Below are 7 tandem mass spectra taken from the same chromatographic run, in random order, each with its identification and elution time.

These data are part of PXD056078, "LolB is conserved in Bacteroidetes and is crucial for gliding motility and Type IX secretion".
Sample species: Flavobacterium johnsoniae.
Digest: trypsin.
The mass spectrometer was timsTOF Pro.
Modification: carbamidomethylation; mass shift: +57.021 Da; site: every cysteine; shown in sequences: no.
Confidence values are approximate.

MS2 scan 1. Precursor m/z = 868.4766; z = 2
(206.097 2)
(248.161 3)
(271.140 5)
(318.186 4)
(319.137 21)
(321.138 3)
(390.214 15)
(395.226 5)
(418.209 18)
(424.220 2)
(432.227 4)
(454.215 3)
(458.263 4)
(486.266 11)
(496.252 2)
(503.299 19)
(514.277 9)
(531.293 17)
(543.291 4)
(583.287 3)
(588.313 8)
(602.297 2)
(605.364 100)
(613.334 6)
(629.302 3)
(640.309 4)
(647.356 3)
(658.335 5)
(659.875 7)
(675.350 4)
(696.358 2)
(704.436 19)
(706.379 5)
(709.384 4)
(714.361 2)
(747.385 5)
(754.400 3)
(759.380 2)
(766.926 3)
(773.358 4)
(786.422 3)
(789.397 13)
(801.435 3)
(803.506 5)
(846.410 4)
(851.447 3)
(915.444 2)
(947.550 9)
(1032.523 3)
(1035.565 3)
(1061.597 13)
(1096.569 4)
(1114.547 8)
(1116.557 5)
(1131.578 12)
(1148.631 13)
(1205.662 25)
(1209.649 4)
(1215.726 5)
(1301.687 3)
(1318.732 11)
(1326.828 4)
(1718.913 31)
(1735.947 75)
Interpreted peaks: 248.161: y2 +TK | 395.226: y3 +F | 605.364: y5 +PL | 704.436: y6 +V | 803.506: y7 +V | 947.550: y9 +GS | 1061.597: y10 +N | 1148.631: y11 +S | 1205.662: y12 +G | 1318.732: y13 +L | 659.875: y13^2 | 319.137: b3 +FGN | 418.209: b4 +V | 531.293: b5 +L | 588.313: b6 +G | 675.350: b7 +S | 789.397: b8 +N | 846.410: b9 +G | 1032.523: b11 +SV | 1131.578: b12 +V | 1301.687: y13-NH3 | 786.422: y16-NH3^2 | 915.444: b10-H2O | 1114.547: b12-NH3 | 390.214: a4 | 503.299: a5 | 647.356: a7 | 1735.947: precursor | 271.140: internal GNV
Peptide: FGNVLGSNGSVVPLFTK
Chance of being right: 99%
tR = 48.6 min

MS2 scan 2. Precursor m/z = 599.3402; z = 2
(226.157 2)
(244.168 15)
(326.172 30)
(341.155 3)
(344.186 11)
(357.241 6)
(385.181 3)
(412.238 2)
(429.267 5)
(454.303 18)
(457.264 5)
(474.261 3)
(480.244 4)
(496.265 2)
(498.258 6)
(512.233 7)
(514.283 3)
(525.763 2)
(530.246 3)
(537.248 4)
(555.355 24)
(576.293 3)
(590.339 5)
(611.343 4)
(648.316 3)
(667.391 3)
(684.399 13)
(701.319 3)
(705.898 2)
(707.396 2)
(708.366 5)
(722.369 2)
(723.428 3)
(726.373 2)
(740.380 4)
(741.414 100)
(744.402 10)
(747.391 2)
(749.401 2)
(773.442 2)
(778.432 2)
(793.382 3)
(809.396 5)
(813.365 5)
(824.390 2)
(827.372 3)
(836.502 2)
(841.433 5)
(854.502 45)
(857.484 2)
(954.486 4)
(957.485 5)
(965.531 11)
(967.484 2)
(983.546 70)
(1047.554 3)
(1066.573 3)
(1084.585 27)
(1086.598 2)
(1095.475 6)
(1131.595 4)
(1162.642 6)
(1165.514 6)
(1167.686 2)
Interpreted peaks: 244.168: y2 +PK | 454.303: y4 +PI | 555.355: y5 +T | 684.399: y6 +E | 741.414: y7 +G | 854.502: y8 +L | 983.546: y9 +E | 1084.585: y10 +T | 344.186: b3 +LTE | 457.264: b4 +L | 514.283: b5 +G | 841.433: b8 +ETP | 226.157: y2-H2O | 836.502: y8-H2O | 965.531: y9-H2O | 1066.573: y10-H2O | 326.172: b3-H2O | 726.373: b7-H2O | 590.339: precursor-H2O^2
Peptide: LTELGETPIPK
Chance of being right: 99%
tR = 31.2 min

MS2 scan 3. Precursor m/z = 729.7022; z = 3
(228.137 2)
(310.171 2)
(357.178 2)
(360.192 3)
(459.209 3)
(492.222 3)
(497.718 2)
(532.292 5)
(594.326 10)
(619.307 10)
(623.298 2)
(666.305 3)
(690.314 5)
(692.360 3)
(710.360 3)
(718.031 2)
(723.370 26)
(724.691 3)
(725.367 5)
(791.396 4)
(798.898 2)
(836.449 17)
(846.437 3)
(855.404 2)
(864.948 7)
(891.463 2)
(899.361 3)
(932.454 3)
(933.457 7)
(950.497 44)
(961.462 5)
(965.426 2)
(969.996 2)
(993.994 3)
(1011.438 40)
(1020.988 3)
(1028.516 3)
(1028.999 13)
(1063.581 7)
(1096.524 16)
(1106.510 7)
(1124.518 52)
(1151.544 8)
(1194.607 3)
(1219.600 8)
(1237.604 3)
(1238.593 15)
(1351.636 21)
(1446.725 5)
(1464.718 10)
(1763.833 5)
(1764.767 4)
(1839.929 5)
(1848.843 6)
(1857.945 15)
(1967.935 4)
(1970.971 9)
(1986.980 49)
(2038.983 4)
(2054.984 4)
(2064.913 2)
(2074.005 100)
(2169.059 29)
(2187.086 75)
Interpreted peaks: 310.171: y2 +YK | 594.326: y5 +NGI | 723.370: y6 +E | 836.449: y7 +L | 950.497: y8 +N | 1063.581: y9 +I | 532.292: y9^2 | 864.948: y15^2 | 1857.945: y16 +E | 1986.980: y17 +E | 993.994: y17^2 | 2074.005: y18 +S | 459.209: b4 | 1011.438: b9 | 1124.518: b10 +L | 1237.604: b11 +I | 619.307: b11^2 | 1351.636: b12 +N | 1464.718: b13 +L | 1020.988: b18^2 | 933.457: y8-NH3 | 1839.929: y16-H2O | 1028.516: y18-H2O^2 | 1028.999: y18-NH3^2 | 497.718: b9-NH3^2 | 1106.510: b10-H2O | 1219.600: b11-H2O | 1446.725: b13-H2O | 1096.524: a10 | 2187.086: precursor | 357.178: internal NLE
Peptide: ISEEGTHQELINLENGIYK
Chance of being right: 99%
tR = 38.2 min

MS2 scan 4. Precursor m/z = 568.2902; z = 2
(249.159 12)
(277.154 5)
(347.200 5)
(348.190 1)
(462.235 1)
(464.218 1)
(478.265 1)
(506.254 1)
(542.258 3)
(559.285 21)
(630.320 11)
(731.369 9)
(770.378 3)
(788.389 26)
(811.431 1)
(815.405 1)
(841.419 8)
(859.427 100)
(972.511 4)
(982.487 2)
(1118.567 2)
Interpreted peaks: 347.200: y3 +ATR | 462.235: y4 +D | 559.285: y5 +P | 630.320: y6 +A | 731.369: y7 +T | 788.389: y8 +G | 859.427: y9 +A | 972.511: y10 +I | 277.154: b2 +YI | 348.190: b3 +A | 506.254: b5 +GT | 542.258: y5-NH3 | 770.378: y8-H2O | 841.419: y9-H2O | 249.159: a2 | 478.265: a5
Peptide: YIAGTAPDATR
Chance of being right: 99%
tR = 16.9 min

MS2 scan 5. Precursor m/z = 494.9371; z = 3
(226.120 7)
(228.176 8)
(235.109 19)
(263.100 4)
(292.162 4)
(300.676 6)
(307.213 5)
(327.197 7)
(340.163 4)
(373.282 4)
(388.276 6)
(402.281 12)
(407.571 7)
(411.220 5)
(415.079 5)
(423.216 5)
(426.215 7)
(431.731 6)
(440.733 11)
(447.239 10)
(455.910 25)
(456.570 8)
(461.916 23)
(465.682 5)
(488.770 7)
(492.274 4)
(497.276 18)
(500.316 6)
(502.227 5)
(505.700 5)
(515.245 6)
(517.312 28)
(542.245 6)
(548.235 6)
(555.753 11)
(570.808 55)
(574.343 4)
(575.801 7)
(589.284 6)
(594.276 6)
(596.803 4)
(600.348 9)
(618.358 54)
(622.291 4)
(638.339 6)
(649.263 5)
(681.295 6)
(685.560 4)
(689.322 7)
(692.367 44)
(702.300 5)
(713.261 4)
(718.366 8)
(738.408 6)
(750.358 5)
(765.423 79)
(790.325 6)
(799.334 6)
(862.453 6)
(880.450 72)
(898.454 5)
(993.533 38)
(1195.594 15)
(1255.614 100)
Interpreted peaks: 402.281: y3 +KVR | 517.312: y4 +D | 618.358: y5 +T | 765.423: y6 +F | 880.450: y7 +D | 440.733: y7^2 | 993.533: y8 +L | 497.276: y8^2 | 570.808: y9^2 +F | 1255.614: y10 +D | 692.367: y11^2 +K | 461.916: y11^3 | 718.366: b6 | 600.348: y5-H2O | 300.676: y5-H2O^2 | 862.453: y7-H2O | 431.731: y7-H2O^2 | 596.803: b10-NH3^2 | 235.109: internal DF-CO | 263.100: internal DF
Peptide: VKDFLDFTDKVR
Chance of being right: 99%
tR = 34.9 min

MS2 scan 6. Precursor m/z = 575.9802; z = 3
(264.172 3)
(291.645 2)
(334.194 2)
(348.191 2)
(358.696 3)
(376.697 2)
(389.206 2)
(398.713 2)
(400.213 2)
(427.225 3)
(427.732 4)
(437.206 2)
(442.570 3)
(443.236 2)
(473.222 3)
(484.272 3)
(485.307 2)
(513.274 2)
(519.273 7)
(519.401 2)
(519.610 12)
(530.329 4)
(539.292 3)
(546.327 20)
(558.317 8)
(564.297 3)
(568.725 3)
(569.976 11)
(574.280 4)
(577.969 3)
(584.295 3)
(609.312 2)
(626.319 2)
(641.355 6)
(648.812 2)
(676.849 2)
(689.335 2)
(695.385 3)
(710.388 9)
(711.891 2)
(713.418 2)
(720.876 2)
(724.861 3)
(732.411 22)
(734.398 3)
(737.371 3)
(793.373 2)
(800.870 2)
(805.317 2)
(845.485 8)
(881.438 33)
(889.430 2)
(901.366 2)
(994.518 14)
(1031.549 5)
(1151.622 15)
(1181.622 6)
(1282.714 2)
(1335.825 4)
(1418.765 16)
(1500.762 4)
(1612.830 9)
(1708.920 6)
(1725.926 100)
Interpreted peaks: 546.327: y5 | 732.411: y6 +W | 845.485: y7 +I | 1031.549: y9 +GE | 641.355: y11^2 +IH | 1418.765: y12 +H | 519.273: y13^3 +H | 1612.830: y14 +G | 558.317: b5 | 695.385: b6 +H | 348.191: b6^2 | 376.697: b7^2 +G | 881.438: b8 +E | 994.518: b9 +I | 626.319: b11^2 +WA | 676.849: b12^2 +T | 427.225: b4-H2O | 734.398: b7-H2O | 724.861: b13-H2O^2 | 569.976: precursor-H2O^3 | 1725.926: precursor | 519.610: y13^3 13C
Peptide: LGHHIHGEIWATNIK
Chance of being right: 99%
tR = 23.8 min

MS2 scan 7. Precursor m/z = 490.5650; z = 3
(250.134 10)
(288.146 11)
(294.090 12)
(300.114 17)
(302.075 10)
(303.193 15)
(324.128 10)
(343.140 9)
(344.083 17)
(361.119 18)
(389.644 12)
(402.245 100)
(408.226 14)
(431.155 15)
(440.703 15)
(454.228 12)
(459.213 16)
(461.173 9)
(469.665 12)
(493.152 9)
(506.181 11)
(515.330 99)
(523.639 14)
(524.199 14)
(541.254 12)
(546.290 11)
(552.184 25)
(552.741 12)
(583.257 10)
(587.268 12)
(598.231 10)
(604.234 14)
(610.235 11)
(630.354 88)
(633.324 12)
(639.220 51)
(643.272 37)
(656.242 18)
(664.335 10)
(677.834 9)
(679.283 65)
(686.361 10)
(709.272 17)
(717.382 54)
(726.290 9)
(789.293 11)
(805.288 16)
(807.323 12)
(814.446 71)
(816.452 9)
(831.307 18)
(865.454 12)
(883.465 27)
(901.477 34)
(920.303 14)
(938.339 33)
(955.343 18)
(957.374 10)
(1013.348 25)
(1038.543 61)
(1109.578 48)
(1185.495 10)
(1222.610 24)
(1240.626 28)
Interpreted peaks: 402.245: y3 +VQR | 515.330: y4 +L | 630.354: y5 +D | 717.382: y6 +S | 814.446: y7 +P | 901.477: y8 +S | 1038.543: y9 +H | 1109.578: y10 +A | 1240.626: y11 +M | 677.834: y12^2 +N | 361.119: b3 +DNM | 656.242: b6 +AHS | 955.343: b9 +PSD | 883.465: y8-H2O | 546.290: y10-H2O^2 | 1222.610: y11-H2O | 552.184: b5-NH3 | 639.220: b6-NH3 | 938.339: b9-NH3 | 469.665: b9-NH3^2
Peptide: DNMAHSPSDLVQR
Chance of being right: 99%
tR = 21.8 min